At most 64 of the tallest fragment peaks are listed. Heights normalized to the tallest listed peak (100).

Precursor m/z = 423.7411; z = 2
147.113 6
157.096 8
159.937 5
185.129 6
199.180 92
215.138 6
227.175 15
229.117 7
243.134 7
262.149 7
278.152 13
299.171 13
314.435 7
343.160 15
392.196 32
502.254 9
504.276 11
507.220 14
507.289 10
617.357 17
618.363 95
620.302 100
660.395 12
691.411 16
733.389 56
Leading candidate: LLLDNMK
Confidence: 99%
Could also be: none
Mods: none; Formula: C37H67N9O11S; Mass error: -0.5 ppm; Explained intensity: 60%; Backbone bonds with an ion: 6 of 6; Protein match: Anterior gradient protein 2 homolog (AGR2, O95994); Species: Homo sapiens; Observed mass: 845.468 Da
Annotated peaks:
- y1, 147.113
- a2, 199.180
- b2, 227.175
- int(LD), 229.117
- y2, 278.152
- int(LDN), 343.160
- y3, 392.196
- y4, 507.220
- y5, 620.302
- y6, 733.389

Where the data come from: Sample organism: Homo sapiens. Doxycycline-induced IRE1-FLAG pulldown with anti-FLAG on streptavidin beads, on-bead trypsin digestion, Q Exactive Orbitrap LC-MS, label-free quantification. Conditions of this sample: strain: LS174T; material: colon epithelial cell line. The enzyme used for digestion was trypsin. Spectrometer: Q Exactive. These are deconvoluted peaks, so an ion of higher charge, the precursor included, can appear at its 1+ m/z.